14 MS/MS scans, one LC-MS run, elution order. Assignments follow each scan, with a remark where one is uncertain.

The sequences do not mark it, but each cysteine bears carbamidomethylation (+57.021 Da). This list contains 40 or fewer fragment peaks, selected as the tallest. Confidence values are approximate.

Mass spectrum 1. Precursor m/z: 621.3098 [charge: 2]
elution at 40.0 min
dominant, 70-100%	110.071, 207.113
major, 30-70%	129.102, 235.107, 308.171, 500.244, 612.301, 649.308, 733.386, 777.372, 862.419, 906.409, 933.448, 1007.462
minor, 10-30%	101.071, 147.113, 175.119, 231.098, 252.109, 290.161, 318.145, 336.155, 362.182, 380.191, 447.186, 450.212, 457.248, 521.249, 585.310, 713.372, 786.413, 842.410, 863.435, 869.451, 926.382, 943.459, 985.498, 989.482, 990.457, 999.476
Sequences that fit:
* ELHEETGISAR - strong
Chemical formula: C51H84N16O20
Precursor mass error: +0.2 ppm
Backbone bonds with an ion: 4 of 10
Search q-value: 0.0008
Ion assignments:
- 110.07: imm. H
- 175.12: y_1
- 362.18: b_3-H2O
- 380.19: b_3
- 500.24: y_9²⁺
- 612.30: parent-H2O²⁺
- 733.39: y_7
- 862.42: y_8
- 999.48: y_9
Apparently also in the isolation window: SFTEQQAQM(+15.99)R (2+, m/z 621.28): b_2 235.11, b_3 336.16, y_3 450.21, y_4 521.25, y_5 649.31, y_7 906.41

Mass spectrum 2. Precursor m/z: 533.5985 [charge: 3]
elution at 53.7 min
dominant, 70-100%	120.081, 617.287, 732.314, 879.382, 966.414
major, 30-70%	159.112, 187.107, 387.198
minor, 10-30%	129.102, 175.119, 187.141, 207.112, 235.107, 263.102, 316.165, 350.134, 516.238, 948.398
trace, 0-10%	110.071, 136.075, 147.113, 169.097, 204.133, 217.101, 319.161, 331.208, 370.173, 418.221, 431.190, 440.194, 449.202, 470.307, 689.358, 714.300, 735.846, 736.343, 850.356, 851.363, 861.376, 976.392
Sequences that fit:
* KSFEDGFVDKDGVR - strong
Chemical formula: C70H107N19O24
Precursor mass error: +0.0 ppm
Backbone bonds with an ion: 4 of 13
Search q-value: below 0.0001
Ion assignments:
- 120.08: imm. F
- 175.12: y_1
- 331.21: y_3
- 689.36: y_6
- 735.85: y_13²⁺
- 736.34: y_13²⁺ 13C
Apparently also in the isolation window: VSFDTEPDR (2+, m/z 533.25): b_2 187.11, y_3 387.20, b_4 449.20, y_4 516.24, y_5 617.29, y_6 732.31, y_7 879.38, y_8 966.41

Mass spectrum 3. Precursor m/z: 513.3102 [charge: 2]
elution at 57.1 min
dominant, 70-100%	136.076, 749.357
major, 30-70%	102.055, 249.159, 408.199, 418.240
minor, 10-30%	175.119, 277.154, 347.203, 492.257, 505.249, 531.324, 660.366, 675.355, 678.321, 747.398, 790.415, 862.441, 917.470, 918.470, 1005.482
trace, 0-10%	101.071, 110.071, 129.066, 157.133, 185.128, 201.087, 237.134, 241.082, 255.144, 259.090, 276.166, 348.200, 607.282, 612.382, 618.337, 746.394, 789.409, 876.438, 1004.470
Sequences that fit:
* LATQQVLPR - strong
Chemical formula: C45H80N14O13
Precursor mass error: +2.8 ppm
Backbone bonds with an ion: 3 of 8
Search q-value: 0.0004
Source protein: Type I restriction enzyme R subunit (hsdRch, Q1MKA9)
Ion assignments:
- 101.07: imm. Q
- 157.13: a_2
- 175.12: y_1
- 185.13: b_2
- 255.14: y_2-NH3
- 612.38: y_5
Apparently also in the isolation window: VHGNPLGAEEIAATR (3+, m/z 512.27): b_2 237.13, y_2 276.17, y_3 347.20, b_4 408.20, y_4 418.24, b_5 505.25, y_5 531.32, b_6 618.34, y_6 660.37, b_7 675.36, b_8 746.39, y_7 789.41, y_9 917.47

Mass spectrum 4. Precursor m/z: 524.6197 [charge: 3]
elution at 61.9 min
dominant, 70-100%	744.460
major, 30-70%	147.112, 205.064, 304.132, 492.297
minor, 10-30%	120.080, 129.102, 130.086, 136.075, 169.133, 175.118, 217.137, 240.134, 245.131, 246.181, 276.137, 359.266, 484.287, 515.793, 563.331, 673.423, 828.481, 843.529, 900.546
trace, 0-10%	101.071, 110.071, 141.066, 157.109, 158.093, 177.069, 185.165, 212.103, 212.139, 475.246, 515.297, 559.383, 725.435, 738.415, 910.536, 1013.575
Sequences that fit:
* IMAAATGQPLDKIDK - strong
Chemical formula: C68H118N18O22S
Precursor mass error: -1.0 ppm
Backbone bonds with an ion: 4 of 14
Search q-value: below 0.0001
Ion assignments:
- 101.07: imm. Q
- 129.10: y_1-H2O
- 130.09: y_1-NH3
- 147.11: y_1
- 217.14: a_2
- 245.13: b_2
- 828.48: y_7
- 1013.58: y_9
Apparently also in the isolation window: M(+15.99)GVANSILVK (2+, m/z 524.30): b_2 205.06, y_2 246.18, b_3 304.13, y_3 359.27, y_5 559.38, y_6 673.42, y_7 744.46, y_8 843.53, y_9 900.55

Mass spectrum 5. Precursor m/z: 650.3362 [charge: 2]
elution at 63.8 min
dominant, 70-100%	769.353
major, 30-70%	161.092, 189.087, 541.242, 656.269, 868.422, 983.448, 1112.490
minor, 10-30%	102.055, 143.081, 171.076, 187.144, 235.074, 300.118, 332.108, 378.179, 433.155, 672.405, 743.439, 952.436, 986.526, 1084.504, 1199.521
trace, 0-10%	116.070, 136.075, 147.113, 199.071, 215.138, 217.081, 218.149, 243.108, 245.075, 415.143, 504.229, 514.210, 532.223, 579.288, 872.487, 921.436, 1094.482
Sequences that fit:
* AGNANEAAELIAR - strong
Chemical formula: C53H90N18O20
Precursor mass error: -0.0 ppm
Backbone bonds with an ion: 5 of 12
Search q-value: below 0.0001
Ion assignments:
- 102.06: imm. E
- 243.11: b_3
- 672.41: y_6
- 743.44: y_7
- 872.49: y_8
- 986.53: y_9
Apparently also in the isolation window: TSEDVLDYCAK (2+, m/z 650.79): y_1 147.11, b_2 189.09, y_2 218.15, y_3 378.18, b_4 433.16, b_5 532.22, y_4 541.24, y_5 656.27, y_6 769.35, y_7 868.42, y_8 983.45, y_9 1112.49, y_10 1199.52

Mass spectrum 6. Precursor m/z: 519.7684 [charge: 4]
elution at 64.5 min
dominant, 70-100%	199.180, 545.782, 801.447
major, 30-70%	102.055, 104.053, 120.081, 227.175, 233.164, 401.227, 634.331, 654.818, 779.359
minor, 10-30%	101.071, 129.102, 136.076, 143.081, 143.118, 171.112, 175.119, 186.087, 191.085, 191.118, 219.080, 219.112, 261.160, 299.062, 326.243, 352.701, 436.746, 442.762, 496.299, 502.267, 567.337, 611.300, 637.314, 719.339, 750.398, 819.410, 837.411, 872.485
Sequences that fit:
* IIVAGGQESMSMAPHAAHLR - very strong
Chemical formula: C88H146N28O26S2
Precursor mass error: +1.9 ppm
Backbone bonds with an ion: 13 of 19
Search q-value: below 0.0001
Ion assignments:
- 101.07: imm. Q
- 102.06: imm. E
- 104.05: imm. M
- 143.08: internal AA
- 143.12: internal VA-CO
- 171.11: internal VA
- 175.12: y_1
- 186.09: internal GQ
- 191.09: internal SM-CO
- 199.18: a_2
- 219.08: internal SM
- 227.18: b_2
- 326.24: b_3
- 352.70: y_6²⁺
- 401.23: y_7²⁺
- 436.75: y_8²⁺
- 496.30: y_4
- 502.27: y_9²⁺
- 545.78: y_10²⁺
- 567.34: y_5
- 611.30: y_11²⁺
- 654.82: y_12²⁺
- 719.34: y_13²⁺
- 801.45: y_7
- 872.49: y_8

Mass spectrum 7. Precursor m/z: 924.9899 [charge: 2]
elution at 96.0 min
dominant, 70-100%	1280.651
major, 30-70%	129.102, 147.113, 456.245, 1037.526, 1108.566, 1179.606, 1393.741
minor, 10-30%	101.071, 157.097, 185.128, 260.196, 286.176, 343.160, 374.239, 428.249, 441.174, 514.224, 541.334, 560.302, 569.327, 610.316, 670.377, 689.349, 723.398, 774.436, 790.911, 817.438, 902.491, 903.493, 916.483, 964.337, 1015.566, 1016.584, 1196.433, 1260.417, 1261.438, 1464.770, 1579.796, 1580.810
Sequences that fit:
* GVLDALTAAGYKEGENLK - very strong
Chemical formula: C81H133N21O28
Precursor mass error: +1.3 ppm
Backbone bonds with an ion: 14 of 17
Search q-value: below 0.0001
Ion assignments:
- 129.10: a_2
- 147.11: y_1
- 157.10: b_2
- 185.13: internal AL
- 260.20: y_2
- 286.18: internal ALT
- 374.24: y_3
- 428.25: a_5
- 456.25: b_5
- 541.33: a_6
- 560.30: y_5
- 569.33: b_6
- 670.38: b_7
- 689.35: y_6
- 723.40: b_8-H2O
- 817.44: y_7
- 916.48: parent-NH3²⁺
- 1037.53: y_9
- 1108.57: y_10
- 1179.61: y_11
- 1280.65: y_12
- 1393.74: y_13
- 1464.77: y_14
- 1579.80: y_15
- 1580.81: y_15 13C

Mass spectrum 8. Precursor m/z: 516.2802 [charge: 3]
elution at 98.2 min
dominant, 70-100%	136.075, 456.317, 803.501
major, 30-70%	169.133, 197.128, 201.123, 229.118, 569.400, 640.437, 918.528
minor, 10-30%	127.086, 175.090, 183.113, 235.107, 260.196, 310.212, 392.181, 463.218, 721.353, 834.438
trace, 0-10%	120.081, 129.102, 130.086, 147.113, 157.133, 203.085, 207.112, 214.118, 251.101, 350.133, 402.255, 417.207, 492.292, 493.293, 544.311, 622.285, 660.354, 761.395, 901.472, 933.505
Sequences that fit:
* AMAAAVLGTTVDDIAK - strong
Chemical formula: C66H115N17O23S
Precursor mass error: +7.4 ppm
Backbone bonds with an ion: 4 of 15
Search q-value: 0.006
Ion assignments:
- 129.10: y_1-H2O
- 130.09: y_1-NH3
- 147.11: y_1
- 175.09: a_2
- 201.12: y_2-NH3
- 203.09: b_2
- 660.35: y_6
- 761.40: y_7
- 901.47: y_9-H2O
Apparently also in the isolation window: LDYAIPVLK (2+, m/z 516.31): b_2 229.12, y_2 260.20, b_3 392.18, y_4 456.32, b_4 463.22, y_5 569.40, y_6 640.44, y_7 803.50, y_8 918.53

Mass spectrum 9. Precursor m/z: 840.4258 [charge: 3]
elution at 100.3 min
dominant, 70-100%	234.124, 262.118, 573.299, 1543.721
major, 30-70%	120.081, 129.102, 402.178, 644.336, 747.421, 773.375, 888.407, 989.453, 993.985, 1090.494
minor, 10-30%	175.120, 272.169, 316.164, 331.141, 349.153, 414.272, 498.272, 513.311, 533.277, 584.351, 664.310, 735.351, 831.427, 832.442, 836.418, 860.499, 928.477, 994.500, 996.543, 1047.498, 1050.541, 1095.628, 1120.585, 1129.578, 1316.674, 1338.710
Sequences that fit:
* NFSALMALKPDQITTDEAPATER - strong
Chemical formula: C108H175N29O38S
Precursor mass error: +7.2 ppm
Backbone bonds with an ion: 16 of 22
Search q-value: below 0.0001
Ion assignments:
- 120.08: imm. F
- 175.12: y_1
- 234.12: a_2
- 262.12: b_2
- 331.14: b_3-H2O
- 349.15: b_3
- 402.18: b_4-H2O
- 533.28: b_5
- 573.30: y_5
- 644.34: y_6
- 664.31: b_6
- 735.35: b_7
- 773.38: y_7
- 836.42: y_15²⁺
- 888.41: y_8
- 928.48: y_17²⁺
- 989.45: y_9
- 993.99: y_18²⁺
- 1050.54: y_19²⁺
- 1090.49: y_10
- 1120.59: y_21-H2O²⁺
- 1129.58: y_21²⁺
- 1316.67: b_12
- 1543.72: y_14

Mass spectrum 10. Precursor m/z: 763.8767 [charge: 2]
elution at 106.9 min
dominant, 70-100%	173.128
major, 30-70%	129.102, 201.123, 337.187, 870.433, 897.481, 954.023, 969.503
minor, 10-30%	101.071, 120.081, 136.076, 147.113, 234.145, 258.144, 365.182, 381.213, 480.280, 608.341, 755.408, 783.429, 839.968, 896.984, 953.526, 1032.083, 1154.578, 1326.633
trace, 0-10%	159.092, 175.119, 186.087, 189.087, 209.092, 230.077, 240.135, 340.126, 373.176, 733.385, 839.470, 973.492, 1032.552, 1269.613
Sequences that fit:
* SLGDGQVDFGAVFSK - very strong
Chemical formula: C68H103N17O23
Precursor mass error: -1.6 ppm
Backbone bonds with an ion: 11 of 14
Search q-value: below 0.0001
Ion assignments:
- 101.07: imm. Q
- 120.08: imm. F
- 129.10: y_1-H2O
- 147.11: y_1
- 173.13: a_2
- 186.09: internal GQ
- 201.12: b_2
- 230.08: internal GDG
- 234.15: y_2
- 240.14: b_3-H2O
- 258.14: b_3
- 381.21: y_3
- 480.28: y_4
- 608.34: y_6
- 755.41: y_7
- 870.43: y_8
- 969.50: y_9
- 1154.58: y_11
- 1269.61: y_12
- 1326.63: y_13

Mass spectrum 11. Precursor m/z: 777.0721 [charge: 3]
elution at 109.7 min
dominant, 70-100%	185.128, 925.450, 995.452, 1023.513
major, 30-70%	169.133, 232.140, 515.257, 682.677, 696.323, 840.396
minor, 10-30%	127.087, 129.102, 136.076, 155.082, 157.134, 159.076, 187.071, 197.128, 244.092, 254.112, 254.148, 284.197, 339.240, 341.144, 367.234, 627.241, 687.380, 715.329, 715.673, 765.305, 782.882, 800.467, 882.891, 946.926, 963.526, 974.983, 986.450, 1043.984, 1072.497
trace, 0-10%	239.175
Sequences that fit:
* LAVPVGIDVDDLTSQYKPADGR - strong
Chemical formula: C102H165N27O35
Precursor mass error: -0.7 ppm
Backbone bonds with an ion: 8 of 21
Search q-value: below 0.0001
Ion assignments:
- 136.08: imm. Y
- 157.13: a_2
- 159.08: internal AD-CO
- 169.13: internal VP-CO
- 185.13: b_2
- 187.07: internal AD
- 197.13: internal VP
- 232.14: y_2
- 244.09: internal ADG
- 254.15: internal PVG
- 284.20: b_3
- 341.14: internal PADG
- 367.23: internal AVPV
- 515.26: y_5
- 682.68: y_19³⁺
- 782.88: y_14²⁺
- 840.40: y_15²⁺
- 925.45: y_17²⁺
- 974.98: y_18²⁺
- 1023.51: y_19²⁺

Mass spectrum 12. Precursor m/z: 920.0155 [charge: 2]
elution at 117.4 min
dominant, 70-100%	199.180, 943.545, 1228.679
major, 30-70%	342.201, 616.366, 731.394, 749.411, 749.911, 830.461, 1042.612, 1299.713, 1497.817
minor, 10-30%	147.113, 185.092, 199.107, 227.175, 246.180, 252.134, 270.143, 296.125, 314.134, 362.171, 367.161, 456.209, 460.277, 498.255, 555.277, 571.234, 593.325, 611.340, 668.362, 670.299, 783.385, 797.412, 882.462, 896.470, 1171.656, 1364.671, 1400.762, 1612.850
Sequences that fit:
* LIDPTAGEVLVDGVDVVK - strong
Chemical formula: C82H139N19O28
Precursor mass error: +6.9 ppm
Backbone bonds with an ion: 14 of 17
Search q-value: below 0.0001
Ion assignments:
- 147.11: y_1
- 199.11: internal PT
- 199.18: a_2
- 227.18: b_2
- 246.18: y_2
- 252.13: internal PTA-H2O
- 270.14: internal PTA
- 296.13: internal DPT-H2O
- 314.13: internal DPT
- 342.20: b_3
- 456.21: internal PTAGE
- 460.28: y_4
- 555.28: internal PTAGEV
- 593.33: b_6-H2O
- 611.34: b_6
- 616.37: y_6
- 668.36: b_7
- 731.39: y_7
- 749.41: y_15²⁺
- 749.91: y_15²⁺ 13C
- 830.46: y_8
- 896.47: b_9
- 943.55: y_9
- 1042.61: y_10
- 1171.66: y_11
- 1228.68: y_12
- 1299.71: y_13
- 1400.76: y_14
- 1497.82: y_15
- 1612.85: y_16

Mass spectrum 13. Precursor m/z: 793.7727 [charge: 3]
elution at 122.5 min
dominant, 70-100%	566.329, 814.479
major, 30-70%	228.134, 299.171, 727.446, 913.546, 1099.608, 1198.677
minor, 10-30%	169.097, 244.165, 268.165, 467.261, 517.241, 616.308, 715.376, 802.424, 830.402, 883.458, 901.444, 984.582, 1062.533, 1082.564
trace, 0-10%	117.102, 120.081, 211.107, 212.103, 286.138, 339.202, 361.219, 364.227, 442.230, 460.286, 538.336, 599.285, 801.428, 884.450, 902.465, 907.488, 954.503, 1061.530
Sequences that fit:
* VQAPAVPSFANVVDAVSPAVVSVR - very strong
Chemical formula: C107H175N29O32
Precursor mass error: +0.2 ppm
Backbone bonds with an ion: 13 of 23
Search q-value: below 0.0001
Ion assignments:
- 120.08: imm. F
- 169.10: internal AP
- 211.11: b_2-NH3
- 228.13: b_2
- 268.17: internal PAV
- 286.14: internal VDA
- 299.17: b_3
- 339.20: internal APAV
- 361.22: y_3
- 364.23: y_7²⁺
- 460.29: y_4
- 467.26: b_5
- 517.24: internal PSFAN
- 538.34: a_6
- 566.33: b_6
- 616.31: internal PSFANV
- 727.45: y_7
- 814.48: y_8
- 907.49: y_18²⁺
- 913.55: y_9
- 984.58: y_10
- 1082.56: b_11
- 1099.61: y_11
- 1198.68: y_12

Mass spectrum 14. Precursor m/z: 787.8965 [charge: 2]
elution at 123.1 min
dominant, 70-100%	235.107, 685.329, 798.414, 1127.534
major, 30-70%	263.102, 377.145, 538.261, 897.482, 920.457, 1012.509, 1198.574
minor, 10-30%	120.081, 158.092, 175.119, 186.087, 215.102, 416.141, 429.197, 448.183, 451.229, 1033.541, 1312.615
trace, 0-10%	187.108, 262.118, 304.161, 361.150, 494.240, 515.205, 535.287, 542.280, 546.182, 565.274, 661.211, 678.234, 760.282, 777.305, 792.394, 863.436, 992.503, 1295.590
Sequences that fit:
* (-17.03)-QWLTAAASDLPGAYK - weak
Ion assignments:
- 494.24: b_4-H2O
- 535.29: y_5
- 565.27: b_5-H2O
- 992.50: y_10
Apparently also in the isolation window: DFNADDVIFSFER (2+, m/z 787.86): y_1 175.12, b_2 263.10, y_2 304.16, b_3 377.15, b_4 448.18, y_3 451.23, y_4 538.26, b_6 678.23, y_5 685.33, b_7 777.31, y_6 798.41, y_7 897.48, y_8 1012.51, y_9 1127.53, y_10 1198.57, y_11 1312.62

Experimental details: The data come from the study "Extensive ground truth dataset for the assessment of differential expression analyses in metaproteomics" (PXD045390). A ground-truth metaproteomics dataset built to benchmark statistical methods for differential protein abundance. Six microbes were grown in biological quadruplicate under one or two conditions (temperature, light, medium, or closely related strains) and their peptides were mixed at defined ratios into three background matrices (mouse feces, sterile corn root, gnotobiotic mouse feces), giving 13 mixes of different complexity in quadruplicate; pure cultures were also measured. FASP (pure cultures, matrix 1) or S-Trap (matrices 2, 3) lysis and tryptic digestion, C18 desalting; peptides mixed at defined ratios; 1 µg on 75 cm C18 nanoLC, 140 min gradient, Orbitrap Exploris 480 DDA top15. Peptides were generated by digestion with trypsin. Instrument = Orbitrap Exploris 480; fragmentation = HCD.